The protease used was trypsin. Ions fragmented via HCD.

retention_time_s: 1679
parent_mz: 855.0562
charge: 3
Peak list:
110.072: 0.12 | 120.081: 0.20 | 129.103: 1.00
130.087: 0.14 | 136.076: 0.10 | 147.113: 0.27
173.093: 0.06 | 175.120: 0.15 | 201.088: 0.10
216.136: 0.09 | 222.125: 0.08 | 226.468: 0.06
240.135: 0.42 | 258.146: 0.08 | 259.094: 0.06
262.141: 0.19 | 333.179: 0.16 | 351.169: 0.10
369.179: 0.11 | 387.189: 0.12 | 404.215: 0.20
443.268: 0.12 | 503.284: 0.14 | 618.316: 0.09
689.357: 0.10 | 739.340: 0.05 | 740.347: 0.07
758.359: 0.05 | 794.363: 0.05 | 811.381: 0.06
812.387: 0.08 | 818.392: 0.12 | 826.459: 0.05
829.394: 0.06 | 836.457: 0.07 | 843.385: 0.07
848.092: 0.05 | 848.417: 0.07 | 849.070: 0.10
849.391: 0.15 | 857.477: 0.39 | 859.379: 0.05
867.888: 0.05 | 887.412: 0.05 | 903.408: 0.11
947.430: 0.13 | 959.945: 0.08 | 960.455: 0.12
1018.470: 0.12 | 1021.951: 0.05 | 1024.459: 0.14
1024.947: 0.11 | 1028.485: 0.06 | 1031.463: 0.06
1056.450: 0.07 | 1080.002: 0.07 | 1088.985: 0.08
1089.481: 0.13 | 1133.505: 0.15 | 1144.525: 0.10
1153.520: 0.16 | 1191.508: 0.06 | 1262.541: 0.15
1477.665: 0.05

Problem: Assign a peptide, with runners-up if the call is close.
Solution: EKEEELAEQSKEDAEEADVAADK
Posterior probability: 0.99

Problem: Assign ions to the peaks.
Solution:
m/z 147.11: y1
m/z 262.14: y2
m/z 333.18: y3
m/z 404.22: y4
m/z 503.28: y5
m/z 618.32: y6
m/z 689.36: y7
m/z 818.39: y8
m/z 947.43: y9
m/z 1018.47: y10
m/z 1133.51: y11
m/z 1262.54: y12
m/z 1477.67: y14
m/z 739.34: y14(2+)
m/z 867.89: y16(2+)
m/z 903.41: y17(2+)
m/z 959.95: y18(2+)
m/z 1024.46: y19(2+)
m/z 1088.99: y20(2+)
m/z 1153.52: y21(2+)
m/z 258.15: b2
m/z 387.19: b3
m/z 758.36: b6
m/z 829.39: b7
m/z 129.10: y1-H2O
m/z 130.09: y1-NH3
m/z 794.36: y15-H2O(2+)
m/z 859.38: y16-NH3(2+)
m/z 1080.00: y20-H2O(2+)
m/z 1144.53: y21-H2O(2+)
m/z 240.14: b2-H2O
m/z 369.18: b3-H2O
m/z 740.35: b6-H2O
m/z 811.38: b7-H2O
m/z 1021.95: b18-H2O(2+)
m/z 849.39: precursor-NH3(3+)
m/z 173.09: int. AE-CO
m/z 201.09: int. AE
m/z 216.14: int. SK
m/z 259.09: int. EE
m/z 960.46: y18(2+) M+1
m/z 1089.48: y20(2+) M+1

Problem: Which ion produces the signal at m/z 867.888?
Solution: Ion y16(2+) is the peak at m/z 867.888: the last 16 residues (EQSKEDAEEADVAADK), charge 2+.

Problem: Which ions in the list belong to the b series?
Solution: b2, b3, b6 and b7.